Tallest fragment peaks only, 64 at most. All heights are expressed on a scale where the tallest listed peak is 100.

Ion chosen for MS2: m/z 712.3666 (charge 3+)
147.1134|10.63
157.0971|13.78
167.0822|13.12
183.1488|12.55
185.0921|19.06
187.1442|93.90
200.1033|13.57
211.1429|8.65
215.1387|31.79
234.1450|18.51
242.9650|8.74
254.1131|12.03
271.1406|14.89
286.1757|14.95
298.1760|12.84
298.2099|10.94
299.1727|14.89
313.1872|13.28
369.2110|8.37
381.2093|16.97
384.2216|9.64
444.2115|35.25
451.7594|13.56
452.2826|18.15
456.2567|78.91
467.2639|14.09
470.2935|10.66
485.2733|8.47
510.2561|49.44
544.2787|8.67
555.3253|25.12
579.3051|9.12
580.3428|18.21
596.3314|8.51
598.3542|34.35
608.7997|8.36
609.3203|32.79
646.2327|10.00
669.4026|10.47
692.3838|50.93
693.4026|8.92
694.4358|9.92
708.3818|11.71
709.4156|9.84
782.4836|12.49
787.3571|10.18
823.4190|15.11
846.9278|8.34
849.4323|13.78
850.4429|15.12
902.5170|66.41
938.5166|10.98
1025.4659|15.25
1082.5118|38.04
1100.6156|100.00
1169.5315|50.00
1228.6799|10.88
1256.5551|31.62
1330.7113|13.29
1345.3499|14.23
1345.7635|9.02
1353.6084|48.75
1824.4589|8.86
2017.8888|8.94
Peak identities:
mz,ion
147.1134,y1
157.0971,int. PS-CO
167.0822,int. PS-H2O
185.0921,int. PS
187.1442,a2
200.1033,int. AQ
215.1387,b2
234.1450,y2
271.1406,int. AQA
286.1757,b3
298.2099,int. ALL
313.1872,int. LAQ
369.2110,int. LAPS
381.2093,y3
384.2216,int. LAQA
467.2639,b5-H2O
485.2733,b5
510.2561,y4
580.3428,b6-H2O
598.3542,b6
609.3203,y5
708.3818,y6
782.4836,b8
823.4190,y7
1025.4659,y9
1082.5118,y10
1169.5315,y11
1256.5551,y12
1353.6084,y13
Suggested sequence: TLAQALLAPSSGSDDVVEFSK 99%
Chemical formula: C93H151N23O34; Cleavages seen: 16 of 20; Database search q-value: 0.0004; Protein: 6-phosphogluconolactonase (BJF96_g4411, A0A2J8CYH1); Residues: 50-70; Protein's organism: Verticillium dahliae

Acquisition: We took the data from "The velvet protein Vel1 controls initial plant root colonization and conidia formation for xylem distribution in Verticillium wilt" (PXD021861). The specimen is from Verticillium dahliae JR2. Sample details: strain: JR2; material: mycelium; medium: potato dextrose medium; time: 72 h growth; extract: GFP-Trap affinity pull-down. Enzyme: trypsin. Instrument for these spectra: Q Exactive HF. Note that fragments of known charge are reported as if singly charged.